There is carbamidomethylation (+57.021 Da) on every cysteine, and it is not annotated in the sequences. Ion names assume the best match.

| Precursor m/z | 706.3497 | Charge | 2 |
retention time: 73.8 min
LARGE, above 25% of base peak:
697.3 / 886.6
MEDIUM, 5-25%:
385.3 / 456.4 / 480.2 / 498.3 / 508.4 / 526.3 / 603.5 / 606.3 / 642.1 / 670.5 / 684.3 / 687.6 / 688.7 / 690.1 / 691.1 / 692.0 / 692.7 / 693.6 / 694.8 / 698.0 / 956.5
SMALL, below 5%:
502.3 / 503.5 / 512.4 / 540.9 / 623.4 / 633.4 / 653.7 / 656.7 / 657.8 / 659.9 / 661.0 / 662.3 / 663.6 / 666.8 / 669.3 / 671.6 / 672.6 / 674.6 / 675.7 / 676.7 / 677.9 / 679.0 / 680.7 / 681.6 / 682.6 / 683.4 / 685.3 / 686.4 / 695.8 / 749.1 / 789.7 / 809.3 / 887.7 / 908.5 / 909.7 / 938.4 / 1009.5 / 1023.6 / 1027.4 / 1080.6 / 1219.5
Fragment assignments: y3 at 385.3, y4 at 456.4, y5 at 603.5, y6 at 789.7, y7 at 886.6, y8 at 1023.6, y8++ at 512.4, y9 at 1080.6, y9++ at 540.9, b5 at 526.3, b6 at 623.4, b8 at 956.5, b5-H2O at 508.4, b9-H2O at 1009.5, a5 at 498.3, parent-H2O++ at 697.3, y7 M+1 at 887.7
Putative peptide: EAMGHPWFAPIR, 99%
Chemical formula: C66H94N18O15S | Calculated mass: 1410.6867 Da | Precursor mass error: -1.3 ppm | Backbone bonds with an ion: 7 of 11 | Protein's organism: Saccharomyces cerevisiae | Precursor neutral mass: 1410.685 Da | Order not shown by the fragments: E1-M3, P10-R12

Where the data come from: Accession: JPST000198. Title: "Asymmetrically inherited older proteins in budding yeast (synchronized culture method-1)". Sample: Saccharomyces cerevisiae. The study looks for older proteins that are asymmetrically kept by budding yeast mother cells during division. Cells were synchronized in G1 with alpha-factor mating pheromone, then grown through one cycle while newly made proteins were labelled with a stable isotope amino acid. Mother and daughter cells were then separated and analysed in three datasets, each split into fractions. Sample conditions: material: mother cells; treatment: alpha-factor synchronization; time: one cell cycle after G1 release; fraction: fraction 16. Digested with trypsin. Instrument = LTQ Orbitrap. Fragments were measured at unit resolution, so match them within 0.5 m/z.